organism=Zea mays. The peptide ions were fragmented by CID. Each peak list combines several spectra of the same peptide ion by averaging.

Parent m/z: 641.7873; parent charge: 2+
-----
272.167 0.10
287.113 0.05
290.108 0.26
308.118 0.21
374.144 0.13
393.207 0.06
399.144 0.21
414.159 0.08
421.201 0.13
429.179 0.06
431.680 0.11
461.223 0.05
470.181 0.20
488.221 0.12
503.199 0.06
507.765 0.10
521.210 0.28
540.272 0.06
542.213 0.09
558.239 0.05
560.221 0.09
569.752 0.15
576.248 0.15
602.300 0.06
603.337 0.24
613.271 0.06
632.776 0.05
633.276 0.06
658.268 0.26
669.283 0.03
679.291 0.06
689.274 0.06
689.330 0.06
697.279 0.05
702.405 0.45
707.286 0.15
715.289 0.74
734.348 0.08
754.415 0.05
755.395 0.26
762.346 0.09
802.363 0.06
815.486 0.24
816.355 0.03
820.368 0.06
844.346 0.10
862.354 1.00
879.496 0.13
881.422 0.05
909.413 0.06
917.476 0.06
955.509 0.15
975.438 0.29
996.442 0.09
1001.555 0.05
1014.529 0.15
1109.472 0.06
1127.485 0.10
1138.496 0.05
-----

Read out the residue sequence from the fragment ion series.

Precursor at m/z 641.7873 and 2+, hence neutral mass 1281.560 Da.

Here is the y series, read from the C-terminus and starting from water plus a proton (19.018):
y2 287.113: +268.095 = possibly H + M (order not shown)
y3 374.144: +87.031 = S
y4 521.210: +147.066 = F
y5 658.268: +137.058 = H
y6 715.289: +57.021 = G
y7 862.354: +147.065 = F
y8 975.438: +113.084 = L/I
y9 1138.496: +163.058 = Y
End of the y ladder to MH+: 144.07 = possibly G + S (order not shown)

b ladder as read from the N-terminus, with a proton (1.007) as the base:
b? 308.118: +307.111 = a gap, not read here
b? 421.201: +113.083 = L/I
b? 762.346: +341.145 = a gap, not read here
b? 909.413: +147.067 = F
b? 996.442: +87.029 = S
b? 1127.485: +131.043 = M
Spacing between the final b ion and MH+ minus water: 137.07 = H

That gives (144.07 Da)YLFGHFSMH; these steps do not settle the rest. I and L are not distinguished.

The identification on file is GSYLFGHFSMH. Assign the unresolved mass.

144.07 = GS (calculated 144.053)
Calculated mass 1281.560 Da; observed 1281.560 Da.

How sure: secure
Annotation:
- 287.113: y2
- 290.108: b3-H2O
- 308.118: b3
- 374.144: y3
- 393.207: a4
- 421.201: b4
- 429.179: GHFS internal
- 431.680: y7++
- 488.221: y8++
- 503.199: y4-H2O
- 521.210: y4
- 569.752: y9++
- 613.271: y10++
- 632.776: precursor-H2O++
- 633.276: precursor-H2O++ 13C
- 658.268: y5
- 697.279: y6-H2O
- 715.289: y6
- 734.348: a7
- 762.346: b7
- 844.346: y7-H2O
- 862.354: y7
- 881.422: a8
- 909.413: b8
- 975.438: y8
- 996.442: b9
- 1109.472: b10-H2O
- 1127.485: b10
- 1138.496: y9